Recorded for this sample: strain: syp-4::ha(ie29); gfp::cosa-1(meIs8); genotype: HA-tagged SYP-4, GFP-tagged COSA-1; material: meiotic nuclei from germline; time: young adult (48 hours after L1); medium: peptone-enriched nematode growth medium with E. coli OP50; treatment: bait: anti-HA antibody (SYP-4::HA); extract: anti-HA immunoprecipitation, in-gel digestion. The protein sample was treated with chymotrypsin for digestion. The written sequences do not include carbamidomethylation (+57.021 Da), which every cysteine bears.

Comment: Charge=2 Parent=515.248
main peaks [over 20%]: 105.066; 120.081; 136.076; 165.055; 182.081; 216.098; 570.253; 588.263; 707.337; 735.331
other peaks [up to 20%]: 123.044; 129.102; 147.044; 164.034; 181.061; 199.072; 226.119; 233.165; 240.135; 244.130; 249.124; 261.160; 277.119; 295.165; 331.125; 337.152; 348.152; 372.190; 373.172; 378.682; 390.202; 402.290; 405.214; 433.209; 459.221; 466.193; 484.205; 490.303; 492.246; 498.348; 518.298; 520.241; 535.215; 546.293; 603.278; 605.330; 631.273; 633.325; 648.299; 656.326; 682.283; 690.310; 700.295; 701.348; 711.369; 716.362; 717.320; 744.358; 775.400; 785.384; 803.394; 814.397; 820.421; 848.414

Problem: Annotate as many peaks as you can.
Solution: {"imm F": 120.081, "imm Y": 136.076, "y1": 182.081, "b2-NH3": 199.072, "b2": 216.098, "int(FL-CO)": 233.165, "int(DK)": 244.130, "int(EF-CO)": 249.124, "int(FL)": 261.160, "int(EF)": 277.119, "y2": 295.165, "b3": 331.125, "int(QDK)": 372.190, "int(DKE)": 373.172, "int(EFL)": 390.202, "int(KEF)": 405.214, "b4": 459.221, "int(KEFL)": 518.298, "int(DKEF)": 520.241, "b5-H2O": 570.253, "b5": 588.263, "a6": 707.337, "b6-H2O": 717.320, "b6": 735.331, "y6": 814.397, "a7": 820.421, "b7": 848.414}

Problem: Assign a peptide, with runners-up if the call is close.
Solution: SQDKEFLY, 0.99

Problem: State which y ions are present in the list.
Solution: y1, y2 and y6.

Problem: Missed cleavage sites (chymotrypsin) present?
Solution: Yes: after F6 and L7 (2 in all).

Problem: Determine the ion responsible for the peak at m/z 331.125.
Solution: Ion b3 is the peak at m/z 331.125: the first 3 residues (SQD), charge 1+.